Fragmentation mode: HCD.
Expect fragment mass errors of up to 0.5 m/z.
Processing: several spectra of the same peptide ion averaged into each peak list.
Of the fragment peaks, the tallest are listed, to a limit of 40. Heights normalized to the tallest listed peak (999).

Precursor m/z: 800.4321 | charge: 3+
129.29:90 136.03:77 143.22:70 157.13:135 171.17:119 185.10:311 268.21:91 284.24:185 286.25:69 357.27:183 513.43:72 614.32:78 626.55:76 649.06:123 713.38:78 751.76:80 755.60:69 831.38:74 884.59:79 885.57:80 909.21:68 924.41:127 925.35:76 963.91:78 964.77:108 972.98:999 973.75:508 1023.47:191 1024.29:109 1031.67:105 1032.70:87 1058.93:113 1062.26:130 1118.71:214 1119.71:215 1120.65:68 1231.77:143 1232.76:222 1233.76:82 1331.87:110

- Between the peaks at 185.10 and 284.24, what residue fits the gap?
  Spacing 99.14 -> valine (V), residue mass 99.07.

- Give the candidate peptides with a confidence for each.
  1) LAVATPGESNEVLSFEELRPLK (0.99)

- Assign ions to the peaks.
  972.98 -> y17(2+) | 185.10 -> b2 | 1118.71 -> y9 | 1023.47 -> y18(2+) | 284.24 -> b3 | 357.27 -> y3 | 1231.77 -> y10 | 157.13 -> a2 | 924.41 -> y16(2+) | 649.06 -> y17(3+) | 1058.93 -> y19(2+) | 1031.67 -> y8 | 1032.70 -> y8 iso1 | 884.59 -> y7 | 626.55 -> y5 | 831.38 -> y14(2+) | 513.43 -> y4 | 755.60 -> y6

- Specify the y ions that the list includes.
  y3, y4, y5, y6, y7, y8, y9, y10, y14, y16, y17, y18 and y19.

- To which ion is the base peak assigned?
  You are looking at y17(2+) at m/z 972.98, which corresponds to the last 17 residues (PGESNEVLSFEELRPLK), charge 2+.

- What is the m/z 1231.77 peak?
  The peak at m/z 1231.77 is y10: the last 10 residues (LSFEELRPLK), charge 1+.